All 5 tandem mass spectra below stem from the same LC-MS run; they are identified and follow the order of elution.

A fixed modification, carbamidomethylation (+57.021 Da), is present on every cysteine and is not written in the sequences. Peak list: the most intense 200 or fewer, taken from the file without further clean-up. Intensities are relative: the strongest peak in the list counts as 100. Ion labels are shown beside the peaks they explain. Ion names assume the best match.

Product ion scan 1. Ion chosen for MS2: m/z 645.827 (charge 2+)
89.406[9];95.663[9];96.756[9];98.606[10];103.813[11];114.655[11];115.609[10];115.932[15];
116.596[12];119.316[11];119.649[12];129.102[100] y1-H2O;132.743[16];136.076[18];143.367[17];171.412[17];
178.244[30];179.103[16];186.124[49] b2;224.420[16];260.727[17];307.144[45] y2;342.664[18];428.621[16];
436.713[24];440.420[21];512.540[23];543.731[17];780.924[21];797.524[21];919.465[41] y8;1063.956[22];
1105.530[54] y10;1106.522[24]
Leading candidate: GKGETINNAVCK, probability 90%
Molecular formula: C52H91N17O19S
Cleavages seen: 3 of 11

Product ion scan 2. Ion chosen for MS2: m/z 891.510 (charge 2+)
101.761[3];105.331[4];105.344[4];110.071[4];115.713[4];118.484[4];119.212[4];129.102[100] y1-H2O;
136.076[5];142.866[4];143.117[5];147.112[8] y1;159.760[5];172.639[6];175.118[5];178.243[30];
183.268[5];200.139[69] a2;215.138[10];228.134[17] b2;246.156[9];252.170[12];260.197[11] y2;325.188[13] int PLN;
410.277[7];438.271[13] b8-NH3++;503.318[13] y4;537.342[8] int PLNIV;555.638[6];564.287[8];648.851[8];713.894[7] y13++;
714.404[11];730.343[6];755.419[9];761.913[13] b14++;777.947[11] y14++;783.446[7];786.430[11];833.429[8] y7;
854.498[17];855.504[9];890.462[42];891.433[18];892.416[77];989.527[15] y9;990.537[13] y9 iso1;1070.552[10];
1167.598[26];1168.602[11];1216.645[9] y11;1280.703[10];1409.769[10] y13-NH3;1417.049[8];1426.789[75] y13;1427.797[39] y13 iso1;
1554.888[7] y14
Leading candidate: NIKPLNIVGNTDKDIK, probability 99%
Molecular formula: C78H136N22O25
Cleavages seen: 8 of 15

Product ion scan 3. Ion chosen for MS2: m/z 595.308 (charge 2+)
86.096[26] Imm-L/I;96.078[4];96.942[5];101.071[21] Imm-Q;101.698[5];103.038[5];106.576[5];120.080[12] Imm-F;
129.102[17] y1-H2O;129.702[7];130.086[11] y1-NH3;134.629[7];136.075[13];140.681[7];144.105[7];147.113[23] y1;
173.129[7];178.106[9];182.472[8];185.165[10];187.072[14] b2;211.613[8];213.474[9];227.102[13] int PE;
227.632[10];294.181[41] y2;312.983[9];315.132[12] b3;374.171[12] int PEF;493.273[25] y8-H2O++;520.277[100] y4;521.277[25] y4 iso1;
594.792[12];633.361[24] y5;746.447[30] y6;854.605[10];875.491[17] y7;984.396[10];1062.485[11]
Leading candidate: ADQELLPEFK, probability 99%
Molecular formula: C54H84N12O18
Cleavages seen: 7 of 9

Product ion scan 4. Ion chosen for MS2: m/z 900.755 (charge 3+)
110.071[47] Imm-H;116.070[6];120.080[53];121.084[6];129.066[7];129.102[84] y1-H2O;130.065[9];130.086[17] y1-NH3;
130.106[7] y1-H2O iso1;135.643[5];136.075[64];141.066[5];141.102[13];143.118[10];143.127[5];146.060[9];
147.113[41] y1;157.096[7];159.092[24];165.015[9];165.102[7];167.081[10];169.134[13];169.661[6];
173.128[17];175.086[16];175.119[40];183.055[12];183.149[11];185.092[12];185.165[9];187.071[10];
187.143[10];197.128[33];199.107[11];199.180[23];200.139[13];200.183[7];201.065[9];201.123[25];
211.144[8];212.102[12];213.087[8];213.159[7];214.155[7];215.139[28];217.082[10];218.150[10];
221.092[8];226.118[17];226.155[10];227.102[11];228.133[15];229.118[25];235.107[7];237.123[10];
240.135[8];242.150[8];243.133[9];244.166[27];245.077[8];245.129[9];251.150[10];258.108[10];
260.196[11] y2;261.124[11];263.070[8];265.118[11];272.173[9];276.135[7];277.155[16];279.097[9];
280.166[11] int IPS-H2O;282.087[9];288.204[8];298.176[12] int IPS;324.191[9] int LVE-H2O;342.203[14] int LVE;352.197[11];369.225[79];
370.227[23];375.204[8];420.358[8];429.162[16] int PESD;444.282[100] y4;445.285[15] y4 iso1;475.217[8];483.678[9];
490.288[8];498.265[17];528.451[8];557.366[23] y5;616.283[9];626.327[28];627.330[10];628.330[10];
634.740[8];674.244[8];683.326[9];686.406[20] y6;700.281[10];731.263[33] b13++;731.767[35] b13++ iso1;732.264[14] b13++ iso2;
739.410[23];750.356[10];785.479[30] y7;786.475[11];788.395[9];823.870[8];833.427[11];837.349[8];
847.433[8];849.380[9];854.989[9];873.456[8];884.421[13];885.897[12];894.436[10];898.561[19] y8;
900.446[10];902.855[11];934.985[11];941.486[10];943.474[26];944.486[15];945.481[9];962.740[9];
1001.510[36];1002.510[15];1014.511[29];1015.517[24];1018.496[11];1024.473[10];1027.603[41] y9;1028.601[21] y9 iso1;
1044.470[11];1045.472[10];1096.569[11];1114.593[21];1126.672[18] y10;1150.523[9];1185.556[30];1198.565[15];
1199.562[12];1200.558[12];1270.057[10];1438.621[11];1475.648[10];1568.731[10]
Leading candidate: NGM(ox)M(ox)CVGHNPESDLVEIVEIPSLK, probability 90%
Molecular formula: C113H186N30O40S3
Cleavages seen: 10 of 23

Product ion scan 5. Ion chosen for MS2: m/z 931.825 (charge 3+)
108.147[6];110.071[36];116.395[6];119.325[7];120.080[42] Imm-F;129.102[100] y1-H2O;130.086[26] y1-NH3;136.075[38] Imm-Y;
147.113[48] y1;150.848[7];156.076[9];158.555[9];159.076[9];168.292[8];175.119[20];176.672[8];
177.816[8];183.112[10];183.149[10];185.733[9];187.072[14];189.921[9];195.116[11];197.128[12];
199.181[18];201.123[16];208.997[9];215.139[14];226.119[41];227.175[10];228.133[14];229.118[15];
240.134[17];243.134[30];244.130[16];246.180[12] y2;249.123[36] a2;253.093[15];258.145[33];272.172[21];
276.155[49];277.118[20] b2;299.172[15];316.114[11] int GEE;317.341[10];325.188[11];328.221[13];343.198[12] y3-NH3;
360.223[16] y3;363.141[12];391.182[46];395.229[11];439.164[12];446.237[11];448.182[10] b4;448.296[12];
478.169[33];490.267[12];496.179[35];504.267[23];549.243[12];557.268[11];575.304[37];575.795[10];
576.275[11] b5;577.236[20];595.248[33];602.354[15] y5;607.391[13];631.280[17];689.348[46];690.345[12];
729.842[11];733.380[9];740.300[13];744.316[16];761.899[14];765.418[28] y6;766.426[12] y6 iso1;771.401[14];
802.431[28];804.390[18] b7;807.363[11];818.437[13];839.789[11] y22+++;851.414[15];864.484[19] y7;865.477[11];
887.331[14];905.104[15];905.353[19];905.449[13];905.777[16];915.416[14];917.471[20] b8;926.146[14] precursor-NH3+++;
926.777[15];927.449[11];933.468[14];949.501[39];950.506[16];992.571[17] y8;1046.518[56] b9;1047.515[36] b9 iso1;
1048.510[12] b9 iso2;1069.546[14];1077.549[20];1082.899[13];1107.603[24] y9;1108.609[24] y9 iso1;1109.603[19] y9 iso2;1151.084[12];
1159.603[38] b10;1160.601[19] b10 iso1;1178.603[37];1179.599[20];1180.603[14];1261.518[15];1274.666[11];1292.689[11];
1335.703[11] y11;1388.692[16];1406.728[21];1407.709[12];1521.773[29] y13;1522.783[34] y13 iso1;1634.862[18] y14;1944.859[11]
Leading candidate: FEGNKDLIEIIGEEVDKVYLENVK, probability 99%
Molecular formula: C126H201N29O42
Cleavages seen: 17 of 23
Likely interfering peptide: ENHDVYM(ox)QLDKDLTQFLNALDEK, charge 3, m/z 932.44; its peaks: y2 276.155, y3 391.182, b4 496.179, y4 504.267, y5 575.304, b5 595.248, y6 689.348, y7 802.431, y8 949.501, y9 1077.549, y10 1178.603, b10 1261.518

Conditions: Species of origin: Prevotella intermedia ATCC 25611 = DSM 20706. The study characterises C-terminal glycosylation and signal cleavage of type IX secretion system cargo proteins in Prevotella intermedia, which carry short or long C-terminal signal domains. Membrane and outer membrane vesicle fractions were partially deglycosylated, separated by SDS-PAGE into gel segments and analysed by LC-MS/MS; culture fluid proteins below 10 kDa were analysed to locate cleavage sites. Sample details: strain: ATCC 25611; medium: brain-heart infusion and tryptic soy broth with hemin, vitamin K and cysteine; time: 24 h growth. Digestion protease: trypsin. Acquisition was done on Orbitrap Fusion Lumos.